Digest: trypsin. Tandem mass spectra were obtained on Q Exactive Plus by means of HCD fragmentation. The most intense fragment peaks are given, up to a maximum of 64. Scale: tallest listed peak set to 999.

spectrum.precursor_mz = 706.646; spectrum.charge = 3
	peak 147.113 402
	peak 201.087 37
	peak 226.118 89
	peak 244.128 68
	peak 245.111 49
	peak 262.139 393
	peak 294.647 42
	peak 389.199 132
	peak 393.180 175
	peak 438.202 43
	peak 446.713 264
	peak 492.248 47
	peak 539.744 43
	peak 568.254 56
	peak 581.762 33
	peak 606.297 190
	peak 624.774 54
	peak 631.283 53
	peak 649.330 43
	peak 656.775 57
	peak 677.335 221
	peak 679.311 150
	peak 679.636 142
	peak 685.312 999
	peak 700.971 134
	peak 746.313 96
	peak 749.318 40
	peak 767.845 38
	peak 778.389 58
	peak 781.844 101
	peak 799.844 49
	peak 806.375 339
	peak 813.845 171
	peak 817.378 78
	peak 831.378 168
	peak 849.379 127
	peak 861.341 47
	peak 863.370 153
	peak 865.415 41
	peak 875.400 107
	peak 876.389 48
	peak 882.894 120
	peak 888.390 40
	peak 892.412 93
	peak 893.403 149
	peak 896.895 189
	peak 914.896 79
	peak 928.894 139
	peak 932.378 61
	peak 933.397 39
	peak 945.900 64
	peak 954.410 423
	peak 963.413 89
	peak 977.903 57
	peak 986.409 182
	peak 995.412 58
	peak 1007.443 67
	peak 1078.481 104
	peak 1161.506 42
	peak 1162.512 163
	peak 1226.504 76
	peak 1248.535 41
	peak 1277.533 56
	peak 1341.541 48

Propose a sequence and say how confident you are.
RYQSAAESM[Oxidation]ADDREVMDK (confident, 99%)

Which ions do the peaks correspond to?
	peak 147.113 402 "y1"
	peak 201.087 37 "int AE"
	peak 226.118 89 "none"
	peak 244.128 68 "y2-H2O"
	peak 245.111 49 "y2-NH3"
	peak 262.139 393 "y2"
	peak 294.647 42 "b5-H2O++"
	peak 389.199 132 "y6++"
	peak 393.180 175 "y3"
	peak 438.202 43 "b8-H2O++"
	peak 446.713 264 "y7++"
	peak 492.248 47 "y4"
	peak 539.744 43 "y9++"
	peak 568.254 56 "none"
	peak 581.762 33 "none"
	peak 606.297 190 "b5"
	peak 624.774 54 "y11-CH4SO++"
	peak 631.283 53 "none"
	peak 649.330 43 "none"
	peak 656.775 57 "y11++"
	peak 677.335 221 "b6"
	peak 679.311 150 "none"
	peak 679.636 142 "none"
	peak 685.312 999 "parent-CH4SO+++"
	peak 700.971 134 "parent-NH3+++"
	peak 746.313 96 "none"
	peak 749.318 40 "b13++"
	peak 767.845 38 "none"
	peak 778.389 58 "none"
	peak 781.844 101 "none"
	peak 799.844 49 "none"
	peak 806.375 339 "b7"
	peak 813.845 171 "b14++"
	peak 817.378 78 "none"
	peak 831.378 168 "none"
	peak 849.379 127 "none"
	peak 861.341 47 "none"
	peak 863.370 153 "b15++"
	peak 865.415 41 "a8"
	peak 875.400 107 "b8-H2O"
	peak 876.389 48 "b8-NH3"
	peak 882.894 120 "none"
	peak 888.390 40 "none"
	peak 892.412 93 "y7"
	peak 893.403 149 "b8"
	peak 896.895 189 "none"
	peak 914.896 79 "none"
	peak 928.894 139 "b16++"
	peak 932.378 61 "none"
	peak 933.397 39 "none"
	peak 945.900 64 "none"
	peak 954.410 423 "none"
	peak 963.413 89 "none"
	peak 977.903 57 "b17-NH3++"
	peak 986.409 182 "b17++"
	peak 995.412 58 "none"
	peak 1007.443 67 "y8"
	peak 1078.481 104 "y9"
	peak 1161.506 42 "none"
	peak 1162.512 163 "b11-CH4SO"
	peak 1226.504 76 "b11"
	peak 1248.535 41 "none"
	peak 1277.533 56 "b12-CH4SO"
	peak 1341.541 48 "b12"

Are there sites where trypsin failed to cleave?
2 missed, following R1 and R13.

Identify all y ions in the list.
y1, y2, y3, y4, y6, y7, y8, y9 and y11.

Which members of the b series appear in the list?
b5, b6, b7, b8, b11, b12, b13, b14, b15, b16 and b17.